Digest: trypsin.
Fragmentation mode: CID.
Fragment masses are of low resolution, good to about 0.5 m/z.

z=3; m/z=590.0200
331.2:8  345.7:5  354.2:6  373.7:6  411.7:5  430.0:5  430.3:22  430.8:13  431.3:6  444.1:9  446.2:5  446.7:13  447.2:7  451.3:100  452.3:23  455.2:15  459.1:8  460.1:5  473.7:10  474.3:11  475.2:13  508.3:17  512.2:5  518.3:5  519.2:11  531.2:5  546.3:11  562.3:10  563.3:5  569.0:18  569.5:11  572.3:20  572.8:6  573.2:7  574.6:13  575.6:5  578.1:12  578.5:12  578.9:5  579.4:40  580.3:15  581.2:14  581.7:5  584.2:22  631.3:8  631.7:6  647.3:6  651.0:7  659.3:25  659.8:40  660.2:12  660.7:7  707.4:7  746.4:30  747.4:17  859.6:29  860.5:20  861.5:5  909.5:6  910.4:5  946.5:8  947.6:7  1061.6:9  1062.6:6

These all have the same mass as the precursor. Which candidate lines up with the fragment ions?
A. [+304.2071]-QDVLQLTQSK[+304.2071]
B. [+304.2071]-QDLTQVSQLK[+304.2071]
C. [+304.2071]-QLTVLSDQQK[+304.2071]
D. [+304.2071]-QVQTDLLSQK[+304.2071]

Option C, [+304.2071]-QLTVLSDQQK[+304.2071]. Count the b and y ions that match: 2 for A, 1 for B, 14 for C and 4 for D.

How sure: 99%
Identified fragments:
* 430.3 = b5 2+
* 451.3 = y1
* 452.3 = y1 isotope
* 455.2 = y5 2+
* 474.3 = b6 2+
* 546.3 = b2
* 562.3 = y2-NH3
* 579.4 = y2
* 580.3 = y2 isotope
* 584.2 = precursor-H2O 3+
* 647.3 = b3
* 659.8 = b9 2+
* 707.4 = y3
* 746.4 = b4
* 747.4 = b4 isotope
* 859.6 = b5
* 860.5 = b5 isotope
* 909.5 = y5
* 946.5 = b6
* 1061.6 = b7
* 1062.6 = b7 isotope